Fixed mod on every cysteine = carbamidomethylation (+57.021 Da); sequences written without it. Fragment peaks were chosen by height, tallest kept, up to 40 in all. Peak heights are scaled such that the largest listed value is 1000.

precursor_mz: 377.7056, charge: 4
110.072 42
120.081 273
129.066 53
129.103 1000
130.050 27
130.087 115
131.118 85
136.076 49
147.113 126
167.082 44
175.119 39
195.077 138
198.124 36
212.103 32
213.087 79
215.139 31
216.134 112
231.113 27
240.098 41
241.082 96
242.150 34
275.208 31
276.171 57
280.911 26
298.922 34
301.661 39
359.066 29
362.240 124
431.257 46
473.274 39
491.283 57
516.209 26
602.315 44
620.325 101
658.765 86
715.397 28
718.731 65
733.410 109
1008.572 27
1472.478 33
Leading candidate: LQEEFKLEESKK
Confidence: high
Chemical formula: C67H110N16O23
Protein: Nuclear segregation protein (PF3D7_0617200, C6KT13)
Residues: 306-317
Measured neutral mass: 1506.793 Da
Stretches of unproven order: L1-Q2
Assigned peaks:
120.081  Imm-F
129.103  y1-18
130.087  y1-17
147.113  y1
242.150  b2
275.208  y2
301.661  y5-18^2+
362.240  y3
431.257  y7^2+
473.274  y4-18
491.283  y4
602.315  y5-18
620.325  y5
715.397  y6-18
733.410  y6
1008.572  y8

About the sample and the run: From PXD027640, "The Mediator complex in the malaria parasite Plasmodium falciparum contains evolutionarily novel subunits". The sample was taken from Plasmodium falciparum 3D7. Sample details: strain: 3D7; genotype: PfMed31 HA-tagged; treatment: bait: PfMed31-HA. Peptides were produced with trypsin as the protease. Note that the instrument was Q Exactive.